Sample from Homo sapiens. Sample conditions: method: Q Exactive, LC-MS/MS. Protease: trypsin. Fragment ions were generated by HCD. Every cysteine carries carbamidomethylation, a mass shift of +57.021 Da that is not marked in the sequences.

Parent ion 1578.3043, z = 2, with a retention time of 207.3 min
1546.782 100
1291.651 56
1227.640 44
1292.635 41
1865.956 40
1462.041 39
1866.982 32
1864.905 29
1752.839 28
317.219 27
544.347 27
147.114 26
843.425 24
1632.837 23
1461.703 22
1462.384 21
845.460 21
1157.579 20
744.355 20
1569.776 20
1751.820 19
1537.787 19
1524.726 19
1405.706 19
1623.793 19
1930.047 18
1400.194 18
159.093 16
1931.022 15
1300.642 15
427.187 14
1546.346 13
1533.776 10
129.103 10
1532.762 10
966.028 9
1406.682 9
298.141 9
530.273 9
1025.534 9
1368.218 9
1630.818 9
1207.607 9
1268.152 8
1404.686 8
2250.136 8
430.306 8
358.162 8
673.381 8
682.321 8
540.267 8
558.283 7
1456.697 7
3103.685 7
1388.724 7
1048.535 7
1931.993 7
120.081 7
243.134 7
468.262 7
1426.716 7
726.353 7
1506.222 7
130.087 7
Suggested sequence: LEDSLWVSLTDQHVQLPMAM[+15.9949]TAENLAVK (prob. 0.60); or LEDSLWVSLTDQHVQLPM[+15.9949]AMTAENLAVK (prob. 0.40)
Positional isomers that this scan does not fully resolve.
Measured neutral mass: 3154.594 Da
Labelled peaks, taking the likeliest candidate: 129.10 is y1-H2O; 130.09 is y1-NH3; 147.11 is y1; 159.09 is imm W; 243.13 is b2; 317.22 is y3; 358.16 is b3; 427.19 is b4-H2O; 430.31 is y4; 540.27 is b5-H2O; 544.35 is y5; 558.28 is b5; 673.38 is y6; 726.35 is b6-H2O; 744.36 is b6; 843.43 is b7; 845.46 is y8; 1025.53 is b9-H2O; 1227.64 is y12-CH4SO; 1291.65 is y12; 1524.73 is b13; 1532.76 is y14; 1533.78 is y14 iso1; 1569.78 is parent-NH3²⁺; 1623.79 is b14